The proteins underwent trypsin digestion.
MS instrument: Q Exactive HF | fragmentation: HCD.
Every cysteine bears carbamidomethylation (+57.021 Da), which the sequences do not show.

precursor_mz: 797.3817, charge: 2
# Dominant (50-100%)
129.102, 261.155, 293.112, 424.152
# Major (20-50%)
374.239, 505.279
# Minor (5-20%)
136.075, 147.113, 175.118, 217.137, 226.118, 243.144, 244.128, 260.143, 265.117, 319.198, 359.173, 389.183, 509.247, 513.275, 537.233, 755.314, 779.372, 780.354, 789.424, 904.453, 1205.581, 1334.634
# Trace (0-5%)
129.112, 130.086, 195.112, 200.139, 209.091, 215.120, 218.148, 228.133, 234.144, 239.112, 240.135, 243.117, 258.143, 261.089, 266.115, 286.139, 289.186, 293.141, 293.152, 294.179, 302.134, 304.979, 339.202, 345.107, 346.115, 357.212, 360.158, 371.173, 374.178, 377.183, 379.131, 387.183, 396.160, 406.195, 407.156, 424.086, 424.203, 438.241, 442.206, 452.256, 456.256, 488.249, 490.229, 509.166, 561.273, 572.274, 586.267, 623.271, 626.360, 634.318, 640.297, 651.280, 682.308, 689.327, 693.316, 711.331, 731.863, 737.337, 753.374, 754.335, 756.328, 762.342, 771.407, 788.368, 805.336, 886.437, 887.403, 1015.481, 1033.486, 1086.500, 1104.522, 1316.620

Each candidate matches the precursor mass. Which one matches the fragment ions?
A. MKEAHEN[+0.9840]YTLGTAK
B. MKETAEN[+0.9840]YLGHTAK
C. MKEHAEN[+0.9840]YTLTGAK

Option: B; peptide: MKETAEN[+0.9840]YLGHTAK.

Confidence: secure
Fragment ions: y1-18 at 129.102; y1 at 147.113; y7 at 789.424; b3 at 389.183; Imm-Y at 136.075; y8 at 904.453; b2 at 260.143; y11 at 1205.581; y5 at 513.275; y12 at 1334.634; y3 at 319.198; y10 at 1104.522; y9 at 1033.486; y1-17 at 130.086; y6 at 626.360; b3-18 at 371.173; y2 at 218.148; y12-18 at 1316.620; y4 at 456.256; b5 at 561.273; y7-18 at 771.407; b7 at 805.336; y13^2 at 731.863; b2-17 at 243.117; precursor-18^2 at 788.368; y9-18 at 1015.481; y4-18 at 438.241; b4 at 490.229; y8-18 at 886.437; y10-18 at 1086.500; y2-18 at 200.139